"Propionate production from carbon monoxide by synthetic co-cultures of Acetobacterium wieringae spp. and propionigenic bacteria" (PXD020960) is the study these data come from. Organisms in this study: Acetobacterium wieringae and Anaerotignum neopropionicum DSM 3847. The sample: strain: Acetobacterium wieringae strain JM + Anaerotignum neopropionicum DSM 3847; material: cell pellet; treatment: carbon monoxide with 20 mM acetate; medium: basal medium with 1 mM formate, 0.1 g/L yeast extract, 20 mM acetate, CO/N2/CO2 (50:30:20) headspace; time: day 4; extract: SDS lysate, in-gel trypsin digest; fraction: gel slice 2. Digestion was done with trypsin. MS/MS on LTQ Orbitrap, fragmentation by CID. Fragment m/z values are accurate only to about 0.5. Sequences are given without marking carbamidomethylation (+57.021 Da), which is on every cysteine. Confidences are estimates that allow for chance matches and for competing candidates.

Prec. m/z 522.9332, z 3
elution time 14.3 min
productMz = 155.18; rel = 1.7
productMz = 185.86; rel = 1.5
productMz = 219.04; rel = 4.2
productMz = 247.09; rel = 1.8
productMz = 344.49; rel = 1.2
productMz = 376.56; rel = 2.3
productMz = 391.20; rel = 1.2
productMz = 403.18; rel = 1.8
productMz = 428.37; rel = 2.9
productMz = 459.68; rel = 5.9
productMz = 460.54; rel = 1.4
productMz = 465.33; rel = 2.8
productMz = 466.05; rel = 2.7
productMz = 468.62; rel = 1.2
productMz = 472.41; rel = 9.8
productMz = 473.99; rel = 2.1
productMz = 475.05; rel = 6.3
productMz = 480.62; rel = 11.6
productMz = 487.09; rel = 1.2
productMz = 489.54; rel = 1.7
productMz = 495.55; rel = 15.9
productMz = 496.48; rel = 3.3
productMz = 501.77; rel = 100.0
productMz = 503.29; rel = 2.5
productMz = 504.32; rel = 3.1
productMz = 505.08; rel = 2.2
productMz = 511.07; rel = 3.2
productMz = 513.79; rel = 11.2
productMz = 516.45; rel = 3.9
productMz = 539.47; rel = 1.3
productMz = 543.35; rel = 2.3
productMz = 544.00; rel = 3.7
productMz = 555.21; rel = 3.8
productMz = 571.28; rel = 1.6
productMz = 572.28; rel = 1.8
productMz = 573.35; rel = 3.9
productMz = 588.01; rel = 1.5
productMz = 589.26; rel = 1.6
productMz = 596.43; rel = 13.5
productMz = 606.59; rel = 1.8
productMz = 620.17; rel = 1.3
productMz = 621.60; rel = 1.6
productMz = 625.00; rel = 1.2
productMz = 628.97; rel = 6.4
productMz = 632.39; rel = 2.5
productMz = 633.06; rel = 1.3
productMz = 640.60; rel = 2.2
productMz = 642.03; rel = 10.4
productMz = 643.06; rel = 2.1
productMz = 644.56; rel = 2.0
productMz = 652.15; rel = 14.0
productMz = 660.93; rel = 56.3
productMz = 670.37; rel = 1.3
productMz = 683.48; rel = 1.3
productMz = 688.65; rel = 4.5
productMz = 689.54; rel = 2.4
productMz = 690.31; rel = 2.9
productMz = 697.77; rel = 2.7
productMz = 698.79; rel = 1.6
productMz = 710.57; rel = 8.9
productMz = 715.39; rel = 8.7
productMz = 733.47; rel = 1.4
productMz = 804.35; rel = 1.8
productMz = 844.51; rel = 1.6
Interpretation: M(+15.99)VENM(+15.99)GGKVETIVK (99%)
Modifications: oxidation on M1 and oxidation on M5
Molecular formula: C65H115N17O23S2
Calculated mass: 1565.7793 Da
Precursor mass error: -1.0 ppm
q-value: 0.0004
Explained peaks:
466.05 y9^2
596.43 y11^2
660.93 y12^2
710.57 y13^2
480.62 b9-H2O^2
219.04 a2